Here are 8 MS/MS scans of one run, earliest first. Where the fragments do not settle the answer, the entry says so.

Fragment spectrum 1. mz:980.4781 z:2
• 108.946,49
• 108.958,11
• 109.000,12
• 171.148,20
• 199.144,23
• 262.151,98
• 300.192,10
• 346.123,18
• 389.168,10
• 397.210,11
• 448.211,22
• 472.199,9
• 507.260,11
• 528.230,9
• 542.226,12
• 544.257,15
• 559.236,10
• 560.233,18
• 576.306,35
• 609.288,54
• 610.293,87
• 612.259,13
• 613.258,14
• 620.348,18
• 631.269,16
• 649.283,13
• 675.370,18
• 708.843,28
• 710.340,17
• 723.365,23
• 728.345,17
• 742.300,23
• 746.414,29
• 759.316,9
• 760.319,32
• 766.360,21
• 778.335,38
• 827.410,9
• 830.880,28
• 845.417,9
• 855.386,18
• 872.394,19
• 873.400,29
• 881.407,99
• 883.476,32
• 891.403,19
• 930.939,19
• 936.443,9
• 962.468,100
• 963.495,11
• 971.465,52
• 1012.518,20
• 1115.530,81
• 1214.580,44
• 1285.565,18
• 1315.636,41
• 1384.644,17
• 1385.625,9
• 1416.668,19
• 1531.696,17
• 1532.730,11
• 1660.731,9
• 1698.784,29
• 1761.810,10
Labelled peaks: 262.151 (y_2), 448.211 (y_4), 576.306 (y_5), 675.370 (y_6), 746.414 (y_7), 883.476 (y_8), 1012.518 (y_9), 1115.530 (y_10), 1214.580 (y_11), 1315.636 (y_12), 1416.668 (y_13), 708.843 (y_13++), 1531.696 (y_14), 766.360 (y_14++), 1660.731 (y_15), 830.880 (y_15++), 1761.810 (y_16), 881.407 (y_16++), 930.939 (y_17++), 199.144 (b_2), 300.192 (b_3), 544.257 (b_5), 845.417 (b_8), 1285.565 (b_12), 1384.644 (b_13), 1698.784 (b_16), 872.394 (y_16-H2O++), 728.345 (b_7-H2O), 827.410 (b_8-H2O), 171.148 (a_2), 971.465 (precursor-H2O++), 346.123 (internal TED)
Proposed sequence: VVTEDTTVCEHAVKADSR
Match confidence: 90%

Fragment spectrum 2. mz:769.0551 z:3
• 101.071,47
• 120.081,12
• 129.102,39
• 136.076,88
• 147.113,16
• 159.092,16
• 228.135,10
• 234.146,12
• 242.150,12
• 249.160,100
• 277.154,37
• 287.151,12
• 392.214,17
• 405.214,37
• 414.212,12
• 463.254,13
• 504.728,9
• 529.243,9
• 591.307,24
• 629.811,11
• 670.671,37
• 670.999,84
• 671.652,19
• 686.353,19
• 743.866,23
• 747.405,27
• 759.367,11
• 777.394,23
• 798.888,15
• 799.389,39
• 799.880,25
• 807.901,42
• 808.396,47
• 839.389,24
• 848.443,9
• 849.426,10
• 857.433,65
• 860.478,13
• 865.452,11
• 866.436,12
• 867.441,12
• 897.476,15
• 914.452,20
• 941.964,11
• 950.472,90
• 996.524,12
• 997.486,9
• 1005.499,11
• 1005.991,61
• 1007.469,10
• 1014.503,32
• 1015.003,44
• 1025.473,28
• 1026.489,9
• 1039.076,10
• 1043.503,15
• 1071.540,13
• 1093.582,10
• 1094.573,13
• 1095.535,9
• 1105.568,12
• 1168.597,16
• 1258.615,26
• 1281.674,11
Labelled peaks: 147.113 (y_1), 234.146 (y_2), 392.214 (y_4), 463.254 (y_5), 591.307 (y_6), 777.394 (y_7), 914.452 (y_8), 1043.503 (y_9), 1258.615 (y_11), 629.811 (y_11++), 686.353 (y_12++), 743.866 (y_13++), 807.901 (y_14++), 950.472 (y_16++), 1014.503 (y_17++), 277.154 (b_2), 405.214 (b_3), 857.433 (b_13++), 129.102 (y_1-H2O), 287.151 (y_6-H2O++), 759.367 (y_7-H2O), 1025.473 (y_9-H2O), 798.888 (y_14-H2O++), 799.389 (y_14-NH3++), 941.964 (y_16-NH3++), 1005.499 (y_17-H2O++), 1005.991 (y_17-NH3++), 249.160 (a_2), 228.135 (internal VQ), 242.150 (internal LQ), 414.212 (internal QWV), 529.243 (internal WVQD), 101.071 (imm Q), 136.076 (imm Y), 159.092 (imm W), 808.396 (y_14++ 13C), 1015.003 (y_17++ 13C)
Proposed sequence: YLQWVQDISKEHWQASASK isolated at M+1
Match confidence: 99%

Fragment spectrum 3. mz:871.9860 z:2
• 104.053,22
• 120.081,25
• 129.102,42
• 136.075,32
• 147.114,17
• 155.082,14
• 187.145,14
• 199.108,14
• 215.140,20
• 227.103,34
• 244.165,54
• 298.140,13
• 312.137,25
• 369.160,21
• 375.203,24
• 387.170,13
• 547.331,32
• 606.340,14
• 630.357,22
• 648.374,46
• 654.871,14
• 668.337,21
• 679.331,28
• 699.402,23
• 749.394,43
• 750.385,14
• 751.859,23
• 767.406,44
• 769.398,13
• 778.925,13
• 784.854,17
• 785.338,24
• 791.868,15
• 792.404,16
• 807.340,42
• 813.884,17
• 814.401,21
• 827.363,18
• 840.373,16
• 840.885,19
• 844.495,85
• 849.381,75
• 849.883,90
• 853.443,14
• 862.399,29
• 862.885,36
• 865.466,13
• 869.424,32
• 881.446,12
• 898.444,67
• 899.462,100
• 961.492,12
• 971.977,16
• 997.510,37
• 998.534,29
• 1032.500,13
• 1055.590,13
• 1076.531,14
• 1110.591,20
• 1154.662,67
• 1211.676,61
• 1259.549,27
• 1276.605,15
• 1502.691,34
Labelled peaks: 899.462 (y_10), 998.534 (y_11), 547.331 (b_5), 648.374 (b_6), 844.495 (b_8), 1055.590 (b_11), 1154.662 (b_12), 1211.676 (b_13), 606.340 (b_13++), 654.871 (b_14++), 881.446 (y_10-H2O), 630.357 (b_6-H2O), 387.170 (internal GPMT), 104.053 (imm M), 120.081 (imm F)
Proposed sequence: KASFITPVPGGVGPMTIA
Match confidence: 90%

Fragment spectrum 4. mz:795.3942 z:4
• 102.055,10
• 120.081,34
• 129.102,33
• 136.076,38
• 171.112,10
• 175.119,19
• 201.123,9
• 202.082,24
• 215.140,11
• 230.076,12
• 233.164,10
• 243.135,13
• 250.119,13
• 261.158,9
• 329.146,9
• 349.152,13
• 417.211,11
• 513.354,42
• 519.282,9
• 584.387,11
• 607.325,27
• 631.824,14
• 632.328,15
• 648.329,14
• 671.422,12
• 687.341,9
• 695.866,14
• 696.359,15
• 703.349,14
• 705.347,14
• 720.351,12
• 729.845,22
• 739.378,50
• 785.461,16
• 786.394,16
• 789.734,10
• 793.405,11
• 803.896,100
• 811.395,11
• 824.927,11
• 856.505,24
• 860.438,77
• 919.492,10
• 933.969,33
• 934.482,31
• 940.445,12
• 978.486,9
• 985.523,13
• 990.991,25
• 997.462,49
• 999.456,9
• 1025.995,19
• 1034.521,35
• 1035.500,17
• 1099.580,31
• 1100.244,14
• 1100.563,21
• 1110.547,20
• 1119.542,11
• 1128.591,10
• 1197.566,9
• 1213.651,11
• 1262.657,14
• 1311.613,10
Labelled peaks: 175.119 (y_1), 513.354 (y_4), 584.387 (y_5), 671.422 (y_6), 785.461 (y_7), 856.505 (y_8), 1099.580 (y_10), 1262.657 (y_11), 631.824 (y_11++), 695.866 (y_12++), 739.378 (y_13++), 803.896 (y_14++), 860.438 (y_15++), 933.969 (y_16++), 990.991 (y_17++), 1034.521 (y_18++), 1119.542 (y_20++), 789.734 (y_21+++), 648.329 (b_5), 811.395 (b_6), 940.445 (b_7), 997.462 (b_8), 1110.547 (b_9), 1197.566 (b_10), 1311.613 (b_11), 729.845 (b_12++), 786.394 (b_13++), 687.341 (y_12-NH3++), 1025.995 (y_18-NH3++), 250.119 (a_2), 171.112 (internal GI), 201.123 (internal IS), 202.082 (internal SN), 215.140 (internal IE-CO), 233.164 (internal FI-CO), 243.135 (internal IE), 261.158 (internal FI), 349.152 (internal SNF), 102.055 (imm E), 120.081 (imm F), 136.076 (imm Y), 632.328 (y_11++ 13C)
Proposed sequence: NYKIEYEGISNFIESQYNEANSAPIKR isolated at M+1
Match confidence: 99%

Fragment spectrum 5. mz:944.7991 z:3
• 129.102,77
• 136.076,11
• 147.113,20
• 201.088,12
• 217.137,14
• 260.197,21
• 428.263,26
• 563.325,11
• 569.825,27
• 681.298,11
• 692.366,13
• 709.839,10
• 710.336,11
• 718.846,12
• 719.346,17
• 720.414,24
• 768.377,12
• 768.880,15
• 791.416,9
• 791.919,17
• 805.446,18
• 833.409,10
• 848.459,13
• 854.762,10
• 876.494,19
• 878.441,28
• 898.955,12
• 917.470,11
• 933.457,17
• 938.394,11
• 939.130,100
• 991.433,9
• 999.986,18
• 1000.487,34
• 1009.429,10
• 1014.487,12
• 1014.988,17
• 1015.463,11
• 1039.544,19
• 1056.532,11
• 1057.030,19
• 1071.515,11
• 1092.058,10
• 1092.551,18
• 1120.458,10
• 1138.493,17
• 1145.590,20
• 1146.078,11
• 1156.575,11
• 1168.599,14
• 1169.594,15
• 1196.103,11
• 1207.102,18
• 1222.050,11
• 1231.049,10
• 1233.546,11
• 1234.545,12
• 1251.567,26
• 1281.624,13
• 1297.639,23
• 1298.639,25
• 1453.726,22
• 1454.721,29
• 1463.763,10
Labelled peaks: 147.113 (y_1), 260.197 (y_2), 563.325 (y_5), 692.366 (y_6), 805.446 (y_7), 876.494 (y_8), 1039.544 (y_9), 1168.599 (y_10), 1297.639 (y_11), 1453.726 (y_13), 791.416 (y_14++), 201.088 (b_2), 681.298 (b_7), 938.394 (b_9), 1009.429 (b_10), 1138.493 (b_11), 1251.567 (b_12), 718.846 (b_14++), 768.377 (b_15++), 1014.487 (b_19++), 129.102 (y_1-H2O), 991.433 (b_10-H2O), 1120.458 (b_11-H2O), 1233.546 (b_12-H2O), 1234.545 (b_12-NH3), 709.839 (b_14-H2O++), 710.336 (b_14-NH3++), 1222.050 (b_23-NH3++), 939.130 (precursor-NH3+++), 136.076 (imm Y), 719.346 (b_14++ 13C), 768.880 (b_15++ 13C), 1014.988 (b_19++ 13C), 1169.594 (y_10 13C), 1298.639 (y_11 13C), 1454.721 (y_13 13C)
Proposed sequence: EAAGNTHQEAELKGVEEYAIECSILK
Match confidence: 90%

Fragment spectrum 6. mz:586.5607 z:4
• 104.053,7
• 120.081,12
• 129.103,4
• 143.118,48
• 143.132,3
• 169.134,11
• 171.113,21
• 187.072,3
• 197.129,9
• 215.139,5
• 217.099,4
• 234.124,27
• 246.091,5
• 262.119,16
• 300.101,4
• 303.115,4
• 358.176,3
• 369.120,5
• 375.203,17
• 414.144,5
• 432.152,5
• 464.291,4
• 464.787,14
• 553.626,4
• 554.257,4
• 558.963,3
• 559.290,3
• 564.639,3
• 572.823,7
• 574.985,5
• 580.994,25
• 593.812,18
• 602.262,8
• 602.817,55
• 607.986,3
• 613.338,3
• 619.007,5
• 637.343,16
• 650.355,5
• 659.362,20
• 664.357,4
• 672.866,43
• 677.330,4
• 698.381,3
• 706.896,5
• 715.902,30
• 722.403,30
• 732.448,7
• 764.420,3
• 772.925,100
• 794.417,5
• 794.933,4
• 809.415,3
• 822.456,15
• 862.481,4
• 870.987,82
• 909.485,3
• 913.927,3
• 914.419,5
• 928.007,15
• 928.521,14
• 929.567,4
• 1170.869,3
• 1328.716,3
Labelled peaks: 572.823 (y_10++), 637.343 (y_11++), 672.866 (y_12++), 722.403 (y_13++), 772.925 (y_14++), 822.456 (y_15++), 870.987 (y_16++), 580.994 (y_16+++), 928.007 (y_17++), 619.007 (y_17+++), 171.113 (b_2), 602.262 (b_6), 613.338 (y_5-NH3), 664.357 (y_12-NH3++), 764.420 (y_14-NH3++), 862.481 (y_16-NH3++), 143.118 (a_2), 169.134 (internal PV-CO), 187.072 (internal EG), 197.129 (internal PV), 246.091 (internal MN), 303.115 (internal GMN), 432.152 (internal EGMN), 104.053 (imm M)
Proposed sequence: AVEGMNPVTVAEEVSKAVERAR isolated at M+1
Match confidence: 90%

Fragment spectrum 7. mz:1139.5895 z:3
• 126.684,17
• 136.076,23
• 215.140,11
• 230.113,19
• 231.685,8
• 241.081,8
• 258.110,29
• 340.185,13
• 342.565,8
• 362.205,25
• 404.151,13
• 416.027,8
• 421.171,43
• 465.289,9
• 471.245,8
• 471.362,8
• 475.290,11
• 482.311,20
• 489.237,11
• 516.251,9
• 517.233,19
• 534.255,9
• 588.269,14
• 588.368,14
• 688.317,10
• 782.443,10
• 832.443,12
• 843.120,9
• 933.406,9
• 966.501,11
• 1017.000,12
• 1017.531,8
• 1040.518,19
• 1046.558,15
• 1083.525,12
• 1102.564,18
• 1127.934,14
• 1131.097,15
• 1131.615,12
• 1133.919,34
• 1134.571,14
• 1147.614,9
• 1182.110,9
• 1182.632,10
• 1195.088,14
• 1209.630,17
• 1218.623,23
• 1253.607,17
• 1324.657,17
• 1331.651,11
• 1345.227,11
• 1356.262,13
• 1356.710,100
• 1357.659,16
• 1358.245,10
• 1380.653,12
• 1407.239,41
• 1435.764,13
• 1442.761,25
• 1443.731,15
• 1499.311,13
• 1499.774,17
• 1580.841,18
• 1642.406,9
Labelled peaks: 362.205 (y_3), 475.290 (y_4), 588.368 (y_5), 832.443 (y_7), 1046.558 (y_9), 258.110 (b_2), 421.171 (b_3), 534.255 (b_4), 1040.518 (b_19++), 1357.659 (b_24++), 241.081 (b_2-NH3), 404.151 (b_3-NH3), 516.251 (b_4-H2O), 517.233 (b_4-NH3), 588.269 (b_5-NH3), 688.317 (b_6-H2O), 230.113 (a_2), 1133.919 (precursor-NH3+++), 471.245 (internal IEDL), 136.076 (imm Y)
Proposed sequence: QEYIATPLLWGIHVGANSEYQTIEDLINTK
Match confidence: 90%

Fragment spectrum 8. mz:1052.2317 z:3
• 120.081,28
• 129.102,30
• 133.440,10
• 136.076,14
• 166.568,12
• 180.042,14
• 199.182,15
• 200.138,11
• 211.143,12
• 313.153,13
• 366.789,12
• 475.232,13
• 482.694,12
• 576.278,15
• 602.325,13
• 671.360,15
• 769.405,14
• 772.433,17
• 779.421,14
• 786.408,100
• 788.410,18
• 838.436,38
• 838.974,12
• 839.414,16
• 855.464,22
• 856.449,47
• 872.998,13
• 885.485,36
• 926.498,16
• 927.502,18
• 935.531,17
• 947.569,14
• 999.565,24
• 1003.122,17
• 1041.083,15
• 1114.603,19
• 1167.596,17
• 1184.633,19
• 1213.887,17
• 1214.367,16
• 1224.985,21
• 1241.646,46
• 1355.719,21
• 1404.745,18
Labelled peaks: 475.232 (y_4), 576.278 (y_5), 786.408 (y_7), 885.485 (y_8), 1184.633 (y_11), 1241.646 (y_12), 856.449 (b_8), 671.360 (y_6-H2O), 1167.596 (y_11-NH3), 838.436 (b_8-H2O), 839.414 (b_8-NH3), 602.325 (internal PYLDL), 136.076 (imm Y)
Proposed sequence: GQTIEDLVPYLDLVATAIGADIVPITGENR isolated at M+1
Match confidence: 60%

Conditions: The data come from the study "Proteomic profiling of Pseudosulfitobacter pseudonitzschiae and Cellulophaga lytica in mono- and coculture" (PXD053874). Species in the dataset: Cellulophaga lytica and Pseudosulfitobacter pseudonitzschiae. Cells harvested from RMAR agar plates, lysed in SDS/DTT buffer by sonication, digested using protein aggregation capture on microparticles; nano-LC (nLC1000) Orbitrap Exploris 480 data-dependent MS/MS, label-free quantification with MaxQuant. Sample details: material: cells from agar colonies; medium: RMAR agar (1.2% agar). The protein sample was treated with trypsin for digestion. Which instrument and fragmentation? Orbitrap Exploris 480 and HCD.